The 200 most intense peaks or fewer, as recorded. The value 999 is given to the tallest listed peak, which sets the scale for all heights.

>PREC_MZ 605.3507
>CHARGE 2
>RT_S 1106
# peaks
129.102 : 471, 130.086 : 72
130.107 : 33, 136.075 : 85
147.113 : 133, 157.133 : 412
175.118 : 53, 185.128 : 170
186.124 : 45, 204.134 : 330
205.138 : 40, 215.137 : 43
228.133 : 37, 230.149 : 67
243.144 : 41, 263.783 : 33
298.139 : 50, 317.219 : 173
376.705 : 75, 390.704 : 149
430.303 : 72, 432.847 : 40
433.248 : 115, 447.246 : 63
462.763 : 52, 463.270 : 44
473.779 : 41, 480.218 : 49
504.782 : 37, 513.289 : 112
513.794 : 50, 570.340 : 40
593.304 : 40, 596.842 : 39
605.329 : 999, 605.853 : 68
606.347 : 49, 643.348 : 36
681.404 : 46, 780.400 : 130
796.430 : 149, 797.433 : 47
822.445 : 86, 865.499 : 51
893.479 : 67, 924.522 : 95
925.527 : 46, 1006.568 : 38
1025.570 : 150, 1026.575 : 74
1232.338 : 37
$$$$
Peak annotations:
147.113  y_1 +K
204.134  y_2 +G
317.219  y_3 +L
430.303  y_4 +L
681.404  y_6 +NH
796.430  y_7 +D
924.522  y_8 +K
462.763  y_8^2
1025.570  y_9 +T
513.289  y_9^2
185.128  b_2 +AL
643.348  b_6
780.400  b_7 +H
390.704  b_7^2
893.479  b_8 +L
447.246  b_8^2
1006.568  b_9 +L
129.102  y_1-18
130.086  y_1-17
186.124  y_2-18
504.782  y_9-17^2
157.133  a_2
596.842  precursor-17^2
215.137  internal LT
230.149  internal TK
480.218  internal DNHL
130.107  y_1-18 M+1
205.138  y_2 M+1
513.794  y_9^2 M+1
797.433  y_7 M+1
925.527  y_8 M+1
1026.575  y_9 M+1
Candidate sequences:
1. ALTKDNHLLGK: 0.99
Modified residues: none
Chemical formula: C53H92N16O16
Bonds covered: 9 of 10
Neutral mass: 1208.687 Da
Order not fixed by the main ion series: A1-L2

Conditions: Conditions of this sample: organism: Plasmodium falciparum. Cleavage enzyme: trypsin. Ion dissociation was performed by HCD.